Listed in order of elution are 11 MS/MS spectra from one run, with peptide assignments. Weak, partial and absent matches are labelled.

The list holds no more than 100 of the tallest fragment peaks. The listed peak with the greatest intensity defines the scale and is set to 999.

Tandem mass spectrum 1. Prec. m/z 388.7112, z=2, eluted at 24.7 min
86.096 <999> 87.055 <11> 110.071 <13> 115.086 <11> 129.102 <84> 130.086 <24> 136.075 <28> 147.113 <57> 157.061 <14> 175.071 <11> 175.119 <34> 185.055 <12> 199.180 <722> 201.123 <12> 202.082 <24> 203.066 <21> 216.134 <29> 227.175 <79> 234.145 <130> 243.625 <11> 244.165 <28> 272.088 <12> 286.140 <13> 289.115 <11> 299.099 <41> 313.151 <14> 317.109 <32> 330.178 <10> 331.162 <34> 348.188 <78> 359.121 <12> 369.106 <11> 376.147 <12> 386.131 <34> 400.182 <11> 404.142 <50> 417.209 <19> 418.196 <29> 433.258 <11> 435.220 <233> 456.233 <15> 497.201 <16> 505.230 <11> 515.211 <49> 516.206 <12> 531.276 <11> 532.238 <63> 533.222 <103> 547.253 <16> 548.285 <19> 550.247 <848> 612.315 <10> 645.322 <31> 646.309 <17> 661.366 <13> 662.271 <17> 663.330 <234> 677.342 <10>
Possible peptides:
1) LLDSSNK	85%
2) LLDSNSK	10%
The order of two neighbouring residues is in doubt.
Mods: none
Chemical formula: C32H57N9O13
Intensity explained: 85%
Backbone bonds with an ion: 5 of 6
Fragment assignments (top candidate): {"immonium L/I": 86.096, "immonium N": 87.055, "y(1)-H2O": 129.102, "y(1)-NH3": 130.086, "y(1)": 147.113, "int(SS-H2O)": 157.061, "int(SS)": 175.071, "int(DS-H2O)": 185.055, "a(2)": 199.180, "int(SN)": 202.082, "int(DS)": 203.066, "b(2)": 227.175, "int(SSN)": 289.115, "y(3)-H2O": 330.178, "y(3)-NH3": 331.162, "y(3)": 348.188, "int(DSSN)": 404.142, "y(4)-H2O": 417.209, "y(4)-NH3": 418.196, "y(4)": 435.220, "y(5)-H2O": 532.238, "y(5)-NH3": 533.222, "y(5)": 550.247, "y(6)-H2O": 645.322, "y(6)-NH3": 646.309, "y(6)": 663.330}

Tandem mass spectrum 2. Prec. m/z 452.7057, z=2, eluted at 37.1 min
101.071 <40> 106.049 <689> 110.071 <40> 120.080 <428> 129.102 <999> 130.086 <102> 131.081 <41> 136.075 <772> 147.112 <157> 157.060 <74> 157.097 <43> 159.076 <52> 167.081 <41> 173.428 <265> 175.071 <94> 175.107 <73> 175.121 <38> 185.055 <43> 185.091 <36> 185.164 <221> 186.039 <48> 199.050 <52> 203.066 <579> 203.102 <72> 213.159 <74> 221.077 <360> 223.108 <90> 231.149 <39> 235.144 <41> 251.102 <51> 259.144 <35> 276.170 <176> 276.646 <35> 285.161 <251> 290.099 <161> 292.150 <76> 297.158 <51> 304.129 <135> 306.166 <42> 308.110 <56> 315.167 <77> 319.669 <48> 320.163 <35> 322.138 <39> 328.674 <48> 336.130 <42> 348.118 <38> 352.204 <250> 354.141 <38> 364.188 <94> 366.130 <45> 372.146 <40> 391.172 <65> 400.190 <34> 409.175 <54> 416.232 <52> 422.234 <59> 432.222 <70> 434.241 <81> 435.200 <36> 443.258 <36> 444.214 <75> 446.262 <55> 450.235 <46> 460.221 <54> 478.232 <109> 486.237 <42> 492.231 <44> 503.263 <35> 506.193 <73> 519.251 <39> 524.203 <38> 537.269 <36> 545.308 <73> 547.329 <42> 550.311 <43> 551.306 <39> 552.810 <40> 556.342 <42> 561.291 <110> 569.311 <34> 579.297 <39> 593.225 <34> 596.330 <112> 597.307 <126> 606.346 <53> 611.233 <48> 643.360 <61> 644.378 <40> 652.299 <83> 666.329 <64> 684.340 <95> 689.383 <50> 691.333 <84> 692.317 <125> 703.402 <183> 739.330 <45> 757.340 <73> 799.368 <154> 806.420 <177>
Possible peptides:
1) FKGTYSDS	85%
Mods: none
Chemical formula: C40H57N9O15
Intensity explained: 41%
Backbone bonds with an ion: 6 of 7
Fragment assignments: {"y(1)": 106.049, "immonium F": 120.080, "immonium Y": 136.075, "y(2)-H2O": 203.066, "y(2)": 221.077, "b(2)-NH3": 259.144, "b(2)": 276.170, "y(3)-H2O": 290.099, "y(3)": 308.110, "int(YSD-H2O)": 348.118, "int(YSD)": 366.130, "b(7)-H2O++": 391.172, "b(7)++": 400.190, "int(GTYS)": 409.175, "b(4)-H2O": 416.232, "b(4)": 434.241, "int(KGTY)": 450.235, "a(5)": 569.311, "b(5)-H2O": 579.297, "b(5)": 597.307, "y(6)-H2O": 611.233, "b(6)-H2O": 666.329, "b(6)": 684.340, "y(7)-H2O": 739.330, "y(7)": 757.340, "b(7)": 799.368}

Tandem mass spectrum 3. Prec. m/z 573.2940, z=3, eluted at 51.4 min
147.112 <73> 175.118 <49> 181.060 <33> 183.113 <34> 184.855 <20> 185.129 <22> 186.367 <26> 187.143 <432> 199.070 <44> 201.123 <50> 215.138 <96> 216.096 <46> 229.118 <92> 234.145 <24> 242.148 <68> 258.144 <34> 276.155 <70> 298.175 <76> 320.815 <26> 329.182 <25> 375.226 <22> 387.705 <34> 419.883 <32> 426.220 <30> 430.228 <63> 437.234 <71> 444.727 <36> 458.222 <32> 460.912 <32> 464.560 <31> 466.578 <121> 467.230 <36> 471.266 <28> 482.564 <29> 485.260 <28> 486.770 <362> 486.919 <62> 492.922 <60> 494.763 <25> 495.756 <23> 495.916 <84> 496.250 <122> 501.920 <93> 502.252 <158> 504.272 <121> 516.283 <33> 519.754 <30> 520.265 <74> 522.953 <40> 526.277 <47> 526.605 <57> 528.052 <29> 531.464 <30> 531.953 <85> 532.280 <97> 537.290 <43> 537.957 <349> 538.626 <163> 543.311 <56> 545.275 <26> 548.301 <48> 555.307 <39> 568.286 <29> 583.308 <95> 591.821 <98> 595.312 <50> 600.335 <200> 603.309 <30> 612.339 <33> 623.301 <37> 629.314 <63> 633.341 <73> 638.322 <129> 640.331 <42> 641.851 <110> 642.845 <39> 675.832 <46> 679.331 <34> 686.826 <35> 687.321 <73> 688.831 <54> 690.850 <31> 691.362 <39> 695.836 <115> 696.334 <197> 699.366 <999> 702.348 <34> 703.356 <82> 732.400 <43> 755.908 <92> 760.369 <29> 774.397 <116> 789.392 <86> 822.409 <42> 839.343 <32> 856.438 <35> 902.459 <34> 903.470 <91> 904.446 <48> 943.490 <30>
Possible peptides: unassigned

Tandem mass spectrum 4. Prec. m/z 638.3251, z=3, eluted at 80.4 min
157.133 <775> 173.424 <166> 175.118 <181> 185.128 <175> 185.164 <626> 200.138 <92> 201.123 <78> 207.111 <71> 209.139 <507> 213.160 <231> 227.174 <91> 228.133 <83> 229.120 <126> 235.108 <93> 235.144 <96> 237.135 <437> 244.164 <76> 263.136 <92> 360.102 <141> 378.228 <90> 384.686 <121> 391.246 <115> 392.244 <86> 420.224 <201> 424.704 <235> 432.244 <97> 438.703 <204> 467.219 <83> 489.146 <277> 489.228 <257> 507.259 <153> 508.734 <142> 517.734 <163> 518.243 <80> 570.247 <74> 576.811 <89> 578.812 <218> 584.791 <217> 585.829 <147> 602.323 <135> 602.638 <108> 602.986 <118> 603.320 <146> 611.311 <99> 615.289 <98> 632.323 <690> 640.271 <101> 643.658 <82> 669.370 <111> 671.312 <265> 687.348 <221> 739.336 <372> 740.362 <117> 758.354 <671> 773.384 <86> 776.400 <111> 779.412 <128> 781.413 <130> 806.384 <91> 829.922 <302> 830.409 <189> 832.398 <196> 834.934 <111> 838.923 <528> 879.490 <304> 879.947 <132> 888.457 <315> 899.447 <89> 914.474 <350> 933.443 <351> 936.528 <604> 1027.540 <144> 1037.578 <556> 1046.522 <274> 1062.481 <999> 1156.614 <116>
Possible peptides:
1) HVDTTNAHTGPIFLAYR	95%
Mods: none
Chemical formula: C86H129N25O25
Intensity explained: 37%
Backbone bonds with an ion: 9 of 16
Fragment assignments: {"y(1)": 175.118, "a(2)": 209.139, "b(2)": 237.135, "b(8)++": 438.703, "b(9)++": 489.228, "b(10)-H2O++": 508.734, "b(10)++": 517.734, "y(10)-H2O++": 578.812, "precursor-H2O+++": 632.323, "y(5)": 669.370, "b(7)": 739.336, "y(14)++": 781.413, "y(15)-H2O++": 829.922, "y(15)-NH3++": 830.409, "y(15)++": 838.923, "y(16)-NH3++": 879.947, "y(16)++": 888.457, "y(8)": 936.528, "y(9)": 1037.578, "y(10)-H2O": 1156.614}

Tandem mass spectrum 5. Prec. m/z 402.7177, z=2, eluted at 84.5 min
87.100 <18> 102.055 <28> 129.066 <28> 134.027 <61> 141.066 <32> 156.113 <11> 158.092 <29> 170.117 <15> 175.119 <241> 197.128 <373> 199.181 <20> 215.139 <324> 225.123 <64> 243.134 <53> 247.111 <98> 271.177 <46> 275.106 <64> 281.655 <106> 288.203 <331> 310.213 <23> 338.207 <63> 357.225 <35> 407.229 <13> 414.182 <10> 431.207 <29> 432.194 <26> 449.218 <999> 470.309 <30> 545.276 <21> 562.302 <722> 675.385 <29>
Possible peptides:
1) ELIGMNK	65%
Fragment assignments: {"a(1)": 102.055, "a(2)": 215.139, "b(2)-H2O": 225.123, "b(2)": 243.134, "y(5)++": 281.655, "b(3)-H2O": 338.207, "y(4)-H2O": 431.207, "y(4)-NH3": 432.194, "y(4)": 449.218, "y(5)-NH3": 545.276, "y(5)": 562.302, "y(6)": 675.385}

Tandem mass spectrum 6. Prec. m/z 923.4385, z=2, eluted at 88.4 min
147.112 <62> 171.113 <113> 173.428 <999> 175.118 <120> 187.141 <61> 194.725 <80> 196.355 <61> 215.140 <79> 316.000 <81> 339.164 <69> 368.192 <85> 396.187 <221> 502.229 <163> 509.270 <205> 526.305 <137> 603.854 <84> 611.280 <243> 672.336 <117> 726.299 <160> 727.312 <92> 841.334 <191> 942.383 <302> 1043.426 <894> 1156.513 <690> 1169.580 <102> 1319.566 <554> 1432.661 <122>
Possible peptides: no confident match
Some peaks fit a peptide that may have been co-isolated: AVAGNLYITTDDGSYER, 2+, precursor 922.94. Ions: b(2) 171.113, y(1) 175.118, y(5) 611.280, y(7) 841.334, y(8) 942.383, y(9) 1043.426, y(10) 1156.513, y(11) 1319.566, y(12) 1432.661

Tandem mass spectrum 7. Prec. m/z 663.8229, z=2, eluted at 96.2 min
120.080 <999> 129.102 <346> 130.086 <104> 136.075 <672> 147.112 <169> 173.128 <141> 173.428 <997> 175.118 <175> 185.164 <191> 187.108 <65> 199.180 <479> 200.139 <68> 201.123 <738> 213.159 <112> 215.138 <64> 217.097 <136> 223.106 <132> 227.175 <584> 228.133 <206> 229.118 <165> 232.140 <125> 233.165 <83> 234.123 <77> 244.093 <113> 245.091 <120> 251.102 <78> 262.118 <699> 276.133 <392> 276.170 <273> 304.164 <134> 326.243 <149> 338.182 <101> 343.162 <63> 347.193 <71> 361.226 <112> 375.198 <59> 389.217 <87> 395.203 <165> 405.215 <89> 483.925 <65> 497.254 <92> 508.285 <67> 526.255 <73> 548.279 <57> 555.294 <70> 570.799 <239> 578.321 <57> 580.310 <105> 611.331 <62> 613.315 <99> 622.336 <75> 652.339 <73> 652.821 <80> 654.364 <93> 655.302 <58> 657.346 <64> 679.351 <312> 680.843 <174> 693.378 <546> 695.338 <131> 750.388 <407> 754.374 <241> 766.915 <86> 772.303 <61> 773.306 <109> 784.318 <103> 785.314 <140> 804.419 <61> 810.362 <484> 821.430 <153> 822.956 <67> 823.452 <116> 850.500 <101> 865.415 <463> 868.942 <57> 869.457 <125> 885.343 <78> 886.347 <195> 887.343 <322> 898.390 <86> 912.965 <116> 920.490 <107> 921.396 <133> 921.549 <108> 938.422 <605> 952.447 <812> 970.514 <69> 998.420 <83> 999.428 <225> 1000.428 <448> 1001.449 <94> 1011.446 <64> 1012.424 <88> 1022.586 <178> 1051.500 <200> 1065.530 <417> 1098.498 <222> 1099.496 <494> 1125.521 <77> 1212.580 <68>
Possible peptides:
1) FNLSDAGNIYGR	99%
Mods: none
Chemical formula: C58H87N17O19
Intensity explained: 28%
Backbone bonds with an ion: 9 of 11
Fragment assignments: {"immonium F": 120.080, "immonium Y": 136.075, "y(1)": 175.118, "y(2)": 232.140, "a(2)": 234.123, "int(DAG)": 244.093, "b(2)-NH3": 245.091, "b(2)": 262.118, "b(3)": 375.198, "y(3)": 395.203, "y(4)": 508.285, "y(6)": 679.351, "y(7)": 750.388, "y(8)": 865.415, "y(9)": 952.447, "y(10)": 1065.530}

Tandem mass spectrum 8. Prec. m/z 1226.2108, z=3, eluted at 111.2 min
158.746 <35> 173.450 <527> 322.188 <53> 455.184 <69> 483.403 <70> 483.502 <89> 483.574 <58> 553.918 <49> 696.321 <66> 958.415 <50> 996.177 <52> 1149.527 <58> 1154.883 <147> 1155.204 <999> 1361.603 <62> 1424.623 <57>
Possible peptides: unknown

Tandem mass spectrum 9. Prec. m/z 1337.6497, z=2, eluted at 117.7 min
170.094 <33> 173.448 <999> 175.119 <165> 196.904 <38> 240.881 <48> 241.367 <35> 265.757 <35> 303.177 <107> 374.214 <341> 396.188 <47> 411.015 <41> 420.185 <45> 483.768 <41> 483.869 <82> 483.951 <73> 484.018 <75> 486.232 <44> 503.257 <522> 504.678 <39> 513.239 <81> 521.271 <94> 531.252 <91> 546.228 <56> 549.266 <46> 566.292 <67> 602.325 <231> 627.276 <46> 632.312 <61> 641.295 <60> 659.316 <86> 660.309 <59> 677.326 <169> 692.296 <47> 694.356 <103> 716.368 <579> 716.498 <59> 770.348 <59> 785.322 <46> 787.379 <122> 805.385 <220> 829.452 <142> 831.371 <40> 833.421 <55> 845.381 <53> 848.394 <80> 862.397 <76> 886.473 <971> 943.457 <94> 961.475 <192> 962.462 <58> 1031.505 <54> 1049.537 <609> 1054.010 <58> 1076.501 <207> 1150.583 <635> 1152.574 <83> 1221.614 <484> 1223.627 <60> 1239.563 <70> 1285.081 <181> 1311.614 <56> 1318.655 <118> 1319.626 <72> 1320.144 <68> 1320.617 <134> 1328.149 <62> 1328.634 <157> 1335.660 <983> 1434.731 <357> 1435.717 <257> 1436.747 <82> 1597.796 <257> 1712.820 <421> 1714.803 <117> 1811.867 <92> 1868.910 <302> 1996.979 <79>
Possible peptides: no reliable match
Some peaks fit a peptide that may have been co-isolated: LGSSGFQQGVDYVNATYGLNVEAQR, 2+, precursor 1337.15. Ions: y(1) 175.119, y(2) 303.177, y(3) 374.214, y(4) 503.257, b(6) 549.266, y(5) 602.325, b(7) 677.326, y(6) 716.368, b(8) 805.385, y(7) 829.452, y(8) 886.473, b(10) 961.475, y(9) 1049.537, b(11) 1076.501, y(10) 1150.583, b(12) 1239.563, y(12) 1335.660, y(13) 1434.731, y(14) 1597.796, y(15) 1712.820, y(17) 1868.910, y(18) 1996.979

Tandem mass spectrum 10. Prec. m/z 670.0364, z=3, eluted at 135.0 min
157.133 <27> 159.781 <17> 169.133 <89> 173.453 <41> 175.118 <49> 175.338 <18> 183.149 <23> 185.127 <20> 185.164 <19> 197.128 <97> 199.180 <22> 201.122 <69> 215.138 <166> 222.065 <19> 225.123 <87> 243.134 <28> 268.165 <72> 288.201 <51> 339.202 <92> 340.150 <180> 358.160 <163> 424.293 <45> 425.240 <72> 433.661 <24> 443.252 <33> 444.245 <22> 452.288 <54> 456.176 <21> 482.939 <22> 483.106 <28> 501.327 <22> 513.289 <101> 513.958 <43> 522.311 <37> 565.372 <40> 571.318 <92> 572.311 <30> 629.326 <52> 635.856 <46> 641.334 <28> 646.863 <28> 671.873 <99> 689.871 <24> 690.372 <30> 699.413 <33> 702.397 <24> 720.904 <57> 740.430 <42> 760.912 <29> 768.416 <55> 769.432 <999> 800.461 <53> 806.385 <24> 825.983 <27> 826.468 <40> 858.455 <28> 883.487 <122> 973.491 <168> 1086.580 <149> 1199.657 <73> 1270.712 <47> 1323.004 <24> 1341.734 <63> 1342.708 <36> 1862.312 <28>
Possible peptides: unidentified

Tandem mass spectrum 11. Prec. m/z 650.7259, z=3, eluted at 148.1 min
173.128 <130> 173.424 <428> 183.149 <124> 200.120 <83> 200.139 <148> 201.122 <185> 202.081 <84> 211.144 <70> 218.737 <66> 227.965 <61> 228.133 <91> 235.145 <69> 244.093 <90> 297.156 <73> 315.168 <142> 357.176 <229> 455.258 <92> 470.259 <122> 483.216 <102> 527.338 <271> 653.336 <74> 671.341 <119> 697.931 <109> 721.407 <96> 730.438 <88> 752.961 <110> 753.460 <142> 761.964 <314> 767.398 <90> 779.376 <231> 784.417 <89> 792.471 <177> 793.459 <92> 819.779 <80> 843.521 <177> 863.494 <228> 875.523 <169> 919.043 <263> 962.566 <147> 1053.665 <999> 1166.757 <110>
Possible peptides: no peptide assigned

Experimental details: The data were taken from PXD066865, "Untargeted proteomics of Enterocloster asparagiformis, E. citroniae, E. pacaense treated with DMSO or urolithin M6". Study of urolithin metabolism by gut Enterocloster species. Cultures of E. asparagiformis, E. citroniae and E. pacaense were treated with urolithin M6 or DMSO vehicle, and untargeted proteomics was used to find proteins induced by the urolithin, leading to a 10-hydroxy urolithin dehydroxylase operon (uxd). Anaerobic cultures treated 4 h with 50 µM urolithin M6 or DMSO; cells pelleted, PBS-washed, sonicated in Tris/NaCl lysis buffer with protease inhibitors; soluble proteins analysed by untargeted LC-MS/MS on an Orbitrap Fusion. Sample details: material: cell lysate; treatment: vehicle (DMSO); time: 4 h. The proteins underwent trypsin digestion. Source instrument: Orbitrap Fusion.